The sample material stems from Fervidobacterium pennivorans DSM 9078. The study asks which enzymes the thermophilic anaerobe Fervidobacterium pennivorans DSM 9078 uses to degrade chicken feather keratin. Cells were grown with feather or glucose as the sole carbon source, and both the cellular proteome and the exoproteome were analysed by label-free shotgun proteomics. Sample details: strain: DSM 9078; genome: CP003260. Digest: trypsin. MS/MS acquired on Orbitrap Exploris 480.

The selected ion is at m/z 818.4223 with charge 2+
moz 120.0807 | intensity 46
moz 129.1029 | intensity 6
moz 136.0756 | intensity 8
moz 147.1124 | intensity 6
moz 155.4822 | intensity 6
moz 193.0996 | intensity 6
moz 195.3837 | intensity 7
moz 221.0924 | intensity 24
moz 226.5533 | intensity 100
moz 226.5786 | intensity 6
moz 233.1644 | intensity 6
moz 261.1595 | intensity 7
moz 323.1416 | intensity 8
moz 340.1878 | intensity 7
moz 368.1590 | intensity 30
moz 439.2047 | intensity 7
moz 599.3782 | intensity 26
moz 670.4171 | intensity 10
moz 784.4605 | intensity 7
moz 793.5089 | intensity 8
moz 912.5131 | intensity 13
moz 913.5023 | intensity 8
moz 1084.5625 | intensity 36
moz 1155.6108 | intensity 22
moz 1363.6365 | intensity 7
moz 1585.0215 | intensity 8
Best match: GYFLAGDGANAPELIK (likely); else GYFLAGDGANAPELLK (long shot)
Observed mass: 1634.830 Da
Assigned peaks, taking the likeliest candidate: 120.0807 -> imm F, 1084.5625 -> y11, 368.1590 -> b3, 599.3782 -> y5, 221.0924 -> b2, 1155.6108 -> y12, 912.5131 -> y9, 670.4171 -> y6, 136.0756 -> imm Y, 261.1595 -> int FL, 340.1878 -> int PEL, 784.4605 -> y7, 233.1644 -> int FL-28, 147.1124 -> y1, 129.1029 -> y1-18, 193.0996 -> a2